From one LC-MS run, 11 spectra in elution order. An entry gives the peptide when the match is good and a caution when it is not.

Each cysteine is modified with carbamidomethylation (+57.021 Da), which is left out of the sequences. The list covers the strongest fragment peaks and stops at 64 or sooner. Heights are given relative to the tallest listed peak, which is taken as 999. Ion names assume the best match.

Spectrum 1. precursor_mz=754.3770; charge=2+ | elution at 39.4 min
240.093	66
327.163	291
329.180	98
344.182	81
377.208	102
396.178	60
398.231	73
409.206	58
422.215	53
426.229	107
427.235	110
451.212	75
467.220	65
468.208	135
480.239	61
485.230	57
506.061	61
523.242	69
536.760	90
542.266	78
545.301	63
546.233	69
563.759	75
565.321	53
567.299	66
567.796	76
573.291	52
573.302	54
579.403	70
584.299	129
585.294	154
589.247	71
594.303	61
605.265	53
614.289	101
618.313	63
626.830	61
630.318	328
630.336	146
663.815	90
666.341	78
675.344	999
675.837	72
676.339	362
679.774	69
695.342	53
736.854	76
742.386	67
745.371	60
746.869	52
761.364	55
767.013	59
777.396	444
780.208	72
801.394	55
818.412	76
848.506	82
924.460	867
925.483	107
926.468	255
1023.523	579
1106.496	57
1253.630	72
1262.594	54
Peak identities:
675.344: y12++
924.460: y8
1023.523: y9
777.396: y7
327.163: PTQ internal
630.336: y6
468.208: b5-NH3
584.299: b6
426.229: PTQV internal
329.180: TQV internal
666.341: y12-H2O++
467.220: b5-H2O
618.313: y11-NH3++
626.830: y11++
745.371: precursor-H2O++
485.230: b5
573.302: PTQVF internal
Candidate peptides: {"ASPTQVFFNGANVR": 0.90}
Modified residues: none
Formula: C67H102N20O20
Bond coverage: 6 of 13

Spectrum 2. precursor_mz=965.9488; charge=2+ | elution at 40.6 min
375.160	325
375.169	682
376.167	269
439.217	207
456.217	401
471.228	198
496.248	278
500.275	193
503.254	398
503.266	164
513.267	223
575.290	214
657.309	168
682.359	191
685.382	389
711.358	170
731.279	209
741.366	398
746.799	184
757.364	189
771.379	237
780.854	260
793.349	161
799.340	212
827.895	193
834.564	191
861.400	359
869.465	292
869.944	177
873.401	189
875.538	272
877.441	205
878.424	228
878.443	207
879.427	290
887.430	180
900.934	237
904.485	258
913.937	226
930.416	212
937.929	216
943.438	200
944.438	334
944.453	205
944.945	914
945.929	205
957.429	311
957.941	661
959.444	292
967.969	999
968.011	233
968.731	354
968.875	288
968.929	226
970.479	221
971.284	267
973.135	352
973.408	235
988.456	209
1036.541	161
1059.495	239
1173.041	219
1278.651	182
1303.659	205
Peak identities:
375.169: y3
456.217: b4
741.366: b6
957.429: precursor-NH3++
1059.495: y9
988.456: y8
943.438: b8
657.309: y6-NH3
503.266: y4
Candidate peptides: {"MPINNK[Carbamyl]MAQWGNKPVC": 0.40, "another sequence or form": 0.60}

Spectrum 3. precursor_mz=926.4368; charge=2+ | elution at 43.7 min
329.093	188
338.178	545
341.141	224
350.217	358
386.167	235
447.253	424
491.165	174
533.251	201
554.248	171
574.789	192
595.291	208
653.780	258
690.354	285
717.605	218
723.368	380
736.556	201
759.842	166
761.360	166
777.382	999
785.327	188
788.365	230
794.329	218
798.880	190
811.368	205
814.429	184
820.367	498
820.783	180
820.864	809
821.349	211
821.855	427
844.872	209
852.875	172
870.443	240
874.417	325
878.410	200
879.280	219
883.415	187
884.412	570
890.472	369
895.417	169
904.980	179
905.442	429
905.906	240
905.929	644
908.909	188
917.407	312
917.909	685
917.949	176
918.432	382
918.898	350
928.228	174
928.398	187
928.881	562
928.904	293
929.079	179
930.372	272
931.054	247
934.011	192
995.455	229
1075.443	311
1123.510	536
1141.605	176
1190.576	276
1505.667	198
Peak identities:
820.864: y13++ isotope
338.178: y2
820.367: y13++
723.368: b6
350.217: b3
811.368: y13-H2O++
917.949: precursor-NH3++
Candidate peptides: {"VIHPEFVSETYPDYR": 0.25, "another sequence or form": 0.75}

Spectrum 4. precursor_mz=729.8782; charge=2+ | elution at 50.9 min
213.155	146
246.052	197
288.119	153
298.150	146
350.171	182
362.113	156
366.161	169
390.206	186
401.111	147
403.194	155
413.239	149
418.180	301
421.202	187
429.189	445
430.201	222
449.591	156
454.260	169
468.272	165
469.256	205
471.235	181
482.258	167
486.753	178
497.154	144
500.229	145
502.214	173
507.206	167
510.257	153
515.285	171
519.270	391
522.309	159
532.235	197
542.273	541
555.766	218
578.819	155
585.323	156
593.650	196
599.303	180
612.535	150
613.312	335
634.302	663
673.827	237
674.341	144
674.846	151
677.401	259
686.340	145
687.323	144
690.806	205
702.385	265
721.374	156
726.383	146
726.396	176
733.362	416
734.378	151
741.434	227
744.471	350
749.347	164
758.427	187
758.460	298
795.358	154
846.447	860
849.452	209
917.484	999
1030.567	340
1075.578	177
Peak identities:
917.484: y9
846.447: y8
634.302: y6
542.273: b5
429.189: b4
733.362: y7
519.270: y5
1030.567: y10
613.312: b6
726.396: b7
Candidate peptides: {"LADELALVDVASDK": 0.90}
Modified residues: none
Formula: C63H107N15O24
Bond coverage: 6 of 13

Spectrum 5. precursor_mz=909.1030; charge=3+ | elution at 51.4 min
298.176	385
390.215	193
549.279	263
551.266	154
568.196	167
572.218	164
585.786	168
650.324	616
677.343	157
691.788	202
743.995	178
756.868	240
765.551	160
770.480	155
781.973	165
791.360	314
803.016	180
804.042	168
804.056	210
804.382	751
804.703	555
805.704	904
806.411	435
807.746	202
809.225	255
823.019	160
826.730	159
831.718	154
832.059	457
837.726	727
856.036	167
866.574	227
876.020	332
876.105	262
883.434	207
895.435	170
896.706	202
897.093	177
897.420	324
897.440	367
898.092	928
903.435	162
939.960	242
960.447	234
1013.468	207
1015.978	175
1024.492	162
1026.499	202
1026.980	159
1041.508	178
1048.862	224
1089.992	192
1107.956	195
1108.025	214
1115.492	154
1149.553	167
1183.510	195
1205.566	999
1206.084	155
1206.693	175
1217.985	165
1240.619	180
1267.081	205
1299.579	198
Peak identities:
1205.566: y22++
837.726: y23+++
650.324: y5
806.411: y7
298.176: b3-H2O
549.279: y4
960.447: b18++
1267.081: b24-H2O++
1299.579: y12
1015.978: y19-H2O++
804.042: y22+++
903.435: precursor-NH3+++
677.343: b6
Candidate peptides: {"LTTPTYGDLN[Deamidated]HLVSATM[Oxidation]SGVTTCLR": 0.30, "LTTPTYGDLNHLVSATM[Oxidation]SGVTTCLR with an M+1 precursor": 0.15, "another sequence or form": 0.55}

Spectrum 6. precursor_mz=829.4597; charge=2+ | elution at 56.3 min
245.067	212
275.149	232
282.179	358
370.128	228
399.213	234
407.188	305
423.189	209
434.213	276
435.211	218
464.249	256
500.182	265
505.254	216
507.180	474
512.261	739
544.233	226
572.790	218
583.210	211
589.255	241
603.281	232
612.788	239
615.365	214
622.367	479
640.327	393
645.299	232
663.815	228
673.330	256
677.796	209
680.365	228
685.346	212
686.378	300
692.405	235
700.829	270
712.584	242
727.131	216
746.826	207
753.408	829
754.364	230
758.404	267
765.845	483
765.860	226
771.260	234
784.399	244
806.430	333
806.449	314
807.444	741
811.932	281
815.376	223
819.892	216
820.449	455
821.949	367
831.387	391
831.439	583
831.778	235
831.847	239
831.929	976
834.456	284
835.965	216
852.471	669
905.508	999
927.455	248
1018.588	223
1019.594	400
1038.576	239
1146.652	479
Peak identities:
905.508: y8
753.408: b7
512.261: b5
852.471: b8
1146.652: y10
820.449: precursor-H2O++
640.327: b6
282.179: b3
806.449: y7
834.456: b8-H2O
692.405: y6
680.365: y12-NH3++
1018.588: y9
Candidate peptides: {"PALTEQLVNAYGILR": 0.90}
Modified residues: none
Formula: C75H124N20O22
Bond coverage: 6 of 14

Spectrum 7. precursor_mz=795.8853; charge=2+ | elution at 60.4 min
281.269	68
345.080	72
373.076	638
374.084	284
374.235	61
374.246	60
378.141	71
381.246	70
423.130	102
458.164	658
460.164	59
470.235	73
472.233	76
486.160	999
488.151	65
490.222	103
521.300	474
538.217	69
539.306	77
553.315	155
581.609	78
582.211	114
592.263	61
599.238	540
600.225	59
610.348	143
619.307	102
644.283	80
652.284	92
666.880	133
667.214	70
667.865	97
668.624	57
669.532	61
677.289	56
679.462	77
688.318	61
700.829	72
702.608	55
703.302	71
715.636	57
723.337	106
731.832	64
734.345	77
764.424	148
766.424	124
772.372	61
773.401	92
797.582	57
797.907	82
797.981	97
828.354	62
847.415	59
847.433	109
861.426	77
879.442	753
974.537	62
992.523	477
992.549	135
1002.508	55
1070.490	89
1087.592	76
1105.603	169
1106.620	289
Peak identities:
486.160: b4
879.442: y7
458.164: a4
373.076: b3
599.238: b5
521.300: y4
1105.603: y9
553.315: y9++
764.424: y6
992.549: y8
582.211: b5-NH3
490.222: DFNI internal
619.307: y5-NH3
1070.490: b9
861.426: y7-H2O
472.233: LDKD internal
1087.592: y9-H2O
345.080: a3
974.537: y8-H2O
374.235: y3
Candidate peptides: {"CDN[Ammonia-loss]LLLDKDFNIK": 0.65, "another sequence or form": 0.35}

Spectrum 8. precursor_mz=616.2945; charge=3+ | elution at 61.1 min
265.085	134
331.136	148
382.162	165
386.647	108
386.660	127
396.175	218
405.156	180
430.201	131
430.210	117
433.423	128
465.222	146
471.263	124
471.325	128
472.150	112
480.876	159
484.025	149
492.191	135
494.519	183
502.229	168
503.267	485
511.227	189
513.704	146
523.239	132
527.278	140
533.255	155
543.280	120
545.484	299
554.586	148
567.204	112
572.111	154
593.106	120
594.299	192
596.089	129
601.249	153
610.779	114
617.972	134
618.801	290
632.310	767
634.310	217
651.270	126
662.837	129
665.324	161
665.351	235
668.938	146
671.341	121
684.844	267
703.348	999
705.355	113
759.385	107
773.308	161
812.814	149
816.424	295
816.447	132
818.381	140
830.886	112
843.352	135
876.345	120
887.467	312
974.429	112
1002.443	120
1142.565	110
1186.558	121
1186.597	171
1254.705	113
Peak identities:
703.348: y6
632.310: y5
503.267: y4
887.467: y8
816.424: y7
684.844: y13-NH3++
405.156: CML internal
331.136: b3
527.278: y10-H2O++
492.191: CMLS internal
Candidate peptides: {"AVCMLSNT[Dehydrated]TAIAEAWAR": 0.15, "AVCMLSNTT[Dehydrated]AIAEAWAR": 0.15, "AVCMLS[Dehydrated]NTTAIAEAWAR": 0.10, "another sequence or form": 0.60}

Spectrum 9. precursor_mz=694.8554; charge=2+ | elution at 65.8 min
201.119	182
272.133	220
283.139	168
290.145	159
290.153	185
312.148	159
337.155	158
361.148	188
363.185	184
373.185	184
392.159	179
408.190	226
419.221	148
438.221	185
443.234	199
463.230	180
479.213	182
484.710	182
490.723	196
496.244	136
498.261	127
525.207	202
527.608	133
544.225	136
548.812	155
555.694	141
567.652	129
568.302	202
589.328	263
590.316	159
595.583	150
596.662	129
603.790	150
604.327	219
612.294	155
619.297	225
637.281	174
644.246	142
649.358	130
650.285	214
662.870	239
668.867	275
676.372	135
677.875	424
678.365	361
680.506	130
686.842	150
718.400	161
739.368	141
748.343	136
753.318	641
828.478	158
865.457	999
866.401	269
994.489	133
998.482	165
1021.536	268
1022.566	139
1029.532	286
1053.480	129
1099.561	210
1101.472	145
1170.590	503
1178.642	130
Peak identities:
865.457: y7
1170.590: y10
272.133: b3-H2O
1099.561: y9
290.153: b3
718.400: y6
Candidate peptides: {"FAAAYFESLLEK": 0.50, "another sequence or form": 0.50}

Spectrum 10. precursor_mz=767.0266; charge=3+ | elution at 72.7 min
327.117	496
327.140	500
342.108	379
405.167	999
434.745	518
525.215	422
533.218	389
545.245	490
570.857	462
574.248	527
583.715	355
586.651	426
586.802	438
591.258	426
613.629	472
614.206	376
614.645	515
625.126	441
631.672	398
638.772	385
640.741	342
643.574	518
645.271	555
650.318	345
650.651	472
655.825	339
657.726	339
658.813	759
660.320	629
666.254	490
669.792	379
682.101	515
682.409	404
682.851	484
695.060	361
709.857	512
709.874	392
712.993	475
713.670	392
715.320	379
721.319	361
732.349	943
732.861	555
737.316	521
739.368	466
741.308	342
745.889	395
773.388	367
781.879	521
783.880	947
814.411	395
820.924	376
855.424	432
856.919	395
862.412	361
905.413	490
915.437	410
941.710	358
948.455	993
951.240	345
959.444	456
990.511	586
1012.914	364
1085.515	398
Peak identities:
405.167: y5
732.349: b13++
658.813: b12++
990.511: b9
574.248: b6
737.316: y8
781.879: b14++
855.424: b15++
533.218: y6
773.388: b14-NH3++
650.318: b12-NH3++
Candidate peptides: {"SGPFGQIFRPDNFVFGQSGAGN": 0.80, "another sequence or form": 0.20}

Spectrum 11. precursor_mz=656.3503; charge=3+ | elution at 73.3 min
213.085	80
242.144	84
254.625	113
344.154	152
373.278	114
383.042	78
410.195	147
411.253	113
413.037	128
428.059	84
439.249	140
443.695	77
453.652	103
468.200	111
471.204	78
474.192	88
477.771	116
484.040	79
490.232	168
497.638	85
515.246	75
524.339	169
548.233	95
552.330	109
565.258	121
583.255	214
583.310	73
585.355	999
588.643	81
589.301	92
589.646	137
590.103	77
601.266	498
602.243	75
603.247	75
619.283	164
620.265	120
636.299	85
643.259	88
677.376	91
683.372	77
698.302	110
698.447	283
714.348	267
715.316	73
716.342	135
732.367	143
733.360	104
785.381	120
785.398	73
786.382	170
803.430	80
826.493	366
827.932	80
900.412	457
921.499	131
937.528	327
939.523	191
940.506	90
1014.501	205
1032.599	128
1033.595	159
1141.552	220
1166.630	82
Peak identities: nothing assigned
Candidate peptides: no reliable match

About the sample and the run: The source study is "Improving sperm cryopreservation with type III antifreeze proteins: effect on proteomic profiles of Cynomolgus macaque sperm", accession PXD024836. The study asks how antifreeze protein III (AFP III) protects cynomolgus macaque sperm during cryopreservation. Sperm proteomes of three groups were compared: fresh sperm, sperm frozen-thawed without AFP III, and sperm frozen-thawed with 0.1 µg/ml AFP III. The sample: organism: Macaca fascicularis; material: sperm. Digestion of the proteins employed trypsin. The experiment used timsTOF Pro as its mass spectrometer.